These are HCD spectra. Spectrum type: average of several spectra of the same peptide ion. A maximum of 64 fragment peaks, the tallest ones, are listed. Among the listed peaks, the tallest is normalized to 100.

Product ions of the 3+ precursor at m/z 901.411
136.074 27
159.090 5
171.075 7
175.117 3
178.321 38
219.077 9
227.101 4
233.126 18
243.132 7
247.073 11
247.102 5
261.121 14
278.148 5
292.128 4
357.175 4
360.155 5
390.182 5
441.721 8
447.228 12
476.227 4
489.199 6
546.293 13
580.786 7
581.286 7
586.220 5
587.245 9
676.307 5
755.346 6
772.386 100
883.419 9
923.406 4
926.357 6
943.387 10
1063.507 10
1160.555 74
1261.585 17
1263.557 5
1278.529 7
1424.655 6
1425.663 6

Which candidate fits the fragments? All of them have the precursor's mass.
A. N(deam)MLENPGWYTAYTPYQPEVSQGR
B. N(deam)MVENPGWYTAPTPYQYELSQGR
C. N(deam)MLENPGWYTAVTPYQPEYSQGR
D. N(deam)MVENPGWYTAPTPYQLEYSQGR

Option A: N(deam)MLENPGWYTAYTPYQPEVSQGR. Matched b and y ions by option: 14 for A, 4 for B, 8 for C and 4 for D.

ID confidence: 99%
Fragment annotation: 175.117 is y1; 447.228 is y4; 546.293 is y5; 772.386 is y7; 1063.507 is y9; 1160.555 is y10; 580.786 is y10 2+; 1261.585 is y11; 1424.655 is y12; 247.073 is b2; 360.155 is b3; 489.199 is b4; 943.387 is b8; 1278.529 is b11; 883.419 is y8-NH3; 441.721 is y8-H2O 2+; 586.220 is b5-NH3; 926.357 is b8-NH3; 219.077 is a2; 227.101 is internal-PE; 233.126 is internal-PY-CO; 243.132 is internal-LE; 261.121 is internal-PY; 292.128 is internal-YQ; 357.175 is internal-LEN; 676.307 is internal-PGWYTA; 136.074 is immonium Y; 159.090 is immonium W; 581.286 is y10 2+ M+1; 1425.663 is y12 M+1